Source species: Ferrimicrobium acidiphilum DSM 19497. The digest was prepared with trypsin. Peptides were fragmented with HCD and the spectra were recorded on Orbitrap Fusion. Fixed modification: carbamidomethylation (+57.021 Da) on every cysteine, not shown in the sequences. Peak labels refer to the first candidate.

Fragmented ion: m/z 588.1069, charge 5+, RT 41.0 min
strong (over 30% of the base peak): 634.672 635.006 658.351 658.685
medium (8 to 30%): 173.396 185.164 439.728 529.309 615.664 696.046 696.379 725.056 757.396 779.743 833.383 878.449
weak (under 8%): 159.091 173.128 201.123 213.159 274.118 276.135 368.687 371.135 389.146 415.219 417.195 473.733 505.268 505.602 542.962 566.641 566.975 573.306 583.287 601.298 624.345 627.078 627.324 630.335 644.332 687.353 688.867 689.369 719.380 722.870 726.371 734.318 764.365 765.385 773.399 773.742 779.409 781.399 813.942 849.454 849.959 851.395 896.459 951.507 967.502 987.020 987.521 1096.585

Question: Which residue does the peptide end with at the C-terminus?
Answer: Arginine [R].

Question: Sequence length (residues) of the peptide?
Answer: The peptide has 27 residues.

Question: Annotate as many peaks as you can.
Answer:
W immonium	159.09
SL-CO internal	173.13
a2	185.16
SL internal	201.12
b2	213.16
SW internal	274.12
AGF internal	276.14
DSW-H2O internal	371.14
DSW internal	389.15
b4	415.22
y8++	439.73
y14+++	505.27
y14+++ M+1	505.60
y5	529.31
y15+++	542.96
y16+++	566.64
y16+++ M+1	566.98
a5	573.31
b5-H2O	583.29
b5	601.30
y17+++	615.66
y12++	624.35
y18+++	634.67
y18+++ M+1	635.01
y6	644.33
y19+++	658.35
y19+++ M+1	658.69
y13++	688.87
y13++ M+1	689.37
y20+++	696.05
y20+++ M+1	696.38
b20+++	719.38
y21+++	725.06
y14++	757.40
b6	764.37
y22+++	779.41
y22+++ M+1	779.74
y7	781.40
y15++	813.94
b7-H2O	833.38
y16++	849.45
y16++ M+1	849.96
b7	851.40
y8	878.45
y18++	951.51
y19++	987.02
y19++ M+1	987.52

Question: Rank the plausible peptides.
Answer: LVDSWYSLAGFALHEAGLKPHDPSVAR (99%)

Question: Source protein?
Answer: DSBA-like thioredoxin domain protein (FEAC_13840, A0A0D8FX86), residues 103 to 129.

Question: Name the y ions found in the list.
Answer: y5, y6, y7, y8, y12, y13, y14, y15, y16, y17, y18, y19, y20, y21 and y22.